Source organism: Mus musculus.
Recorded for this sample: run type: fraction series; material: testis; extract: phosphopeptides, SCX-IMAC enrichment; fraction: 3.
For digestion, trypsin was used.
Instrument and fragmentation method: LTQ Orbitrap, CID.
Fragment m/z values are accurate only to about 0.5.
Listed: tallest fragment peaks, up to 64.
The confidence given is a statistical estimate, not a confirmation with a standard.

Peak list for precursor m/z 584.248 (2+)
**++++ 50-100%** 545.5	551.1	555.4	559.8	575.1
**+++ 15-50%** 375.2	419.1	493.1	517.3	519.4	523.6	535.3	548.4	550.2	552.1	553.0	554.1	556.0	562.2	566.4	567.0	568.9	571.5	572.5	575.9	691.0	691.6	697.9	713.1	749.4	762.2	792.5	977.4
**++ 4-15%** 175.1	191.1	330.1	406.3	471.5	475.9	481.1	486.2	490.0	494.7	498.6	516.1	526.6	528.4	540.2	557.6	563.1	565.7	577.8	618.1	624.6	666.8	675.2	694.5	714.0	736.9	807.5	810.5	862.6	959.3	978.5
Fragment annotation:
* 175.1 = y1
* 406.3 = y3
* 493.1 = y4
* 550.2 = y5
* 749.4 = y7
* 375.2 = y7++
* 977.4 = y9
* 191.1 = b1
* 419.1 = b3
* 618.1 = b5
* 675.2 = b6
* 762.2 = b7
* 575.1 = precursor-H2O++
* 978.5 = y9 isotope
Peptide matches:
* (carb)-M(ox)DIQAGSAC(cam)R (0.90)
Molecular formula: C43H74N16O18S2
Monoisotopic mass: 1166.4808 Da
Explained intensity: 24%
Backbone bonds with an ion: 6 of 9
Order taken from the database: D2-I3, Q4-A5, A8-C9